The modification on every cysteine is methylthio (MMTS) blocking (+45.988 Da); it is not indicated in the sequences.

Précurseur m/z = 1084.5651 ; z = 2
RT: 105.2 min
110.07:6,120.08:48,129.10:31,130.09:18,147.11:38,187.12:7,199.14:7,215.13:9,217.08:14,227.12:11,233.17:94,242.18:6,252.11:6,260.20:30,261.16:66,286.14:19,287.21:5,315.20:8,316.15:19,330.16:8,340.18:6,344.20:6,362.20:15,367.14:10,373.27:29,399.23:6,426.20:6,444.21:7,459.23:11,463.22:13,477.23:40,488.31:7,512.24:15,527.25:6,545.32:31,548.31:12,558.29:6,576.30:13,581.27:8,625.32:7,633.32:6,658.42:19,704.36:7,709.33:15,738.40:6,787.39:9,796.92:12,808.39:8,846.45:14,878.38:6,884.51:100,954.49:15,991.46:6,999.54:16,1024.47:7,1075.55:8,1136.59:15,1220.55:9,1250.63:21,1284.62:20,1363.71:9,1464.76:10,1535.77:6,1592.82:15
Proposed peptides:
- FITDVGATINHDPEIGDLLK (confidence 99%)
Calculated monoisotopic mass: 2167.1161 Da
Explained intensity: 77%
Neutral mass: 2167.116 Da
Order not fixed by the main ion series: F1-I2, P13-E14, D17-L18
Fragment annotation: 884.51 y8 | 233.17 a2 | 261.16 b2 | 120.08 imm. F | 477.23 b4 | 147.11 y1 | 545.32 y5 | 129.10 y1-H2O | 260.20 y2 | 1250.63 y11 | 1284.62 b12 | 658.42 y6 | 130.09 y1-NH3 | 999.54 y9 | 1136.59 y10 | 1592.82 y15 | 362.20 b3 | 954.49 y18^2 | 217.08 internal TD | 846.45 y16^2 | 576.30 b5 | 796.92 y15^2 | 548.31 a5 | 459.23 b4-H2O | 367.14 internal NHD | 1464.76 y13 | 1363.71 y12 | 787.39 b8-H2O | 1075.55 precursor-H2O^2 | 330.16 internal ITD | 488.31 y4 | 625.32 internal PEIGDL | 704.36 b7 | 252.11 internal NH | 399.23 internal IGDL | 110.07 imm. H | 633.32 b6 | 344.20 b3-H2O | 558.29 b5-H2O

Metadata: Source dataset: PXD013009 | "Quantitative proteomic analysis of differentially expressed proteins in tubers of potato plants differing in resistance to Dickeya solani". Origin (species): Solanum tuberosum. Proteins were cut into peptides with trypsin. The instrument in this experiment was Q Exactive.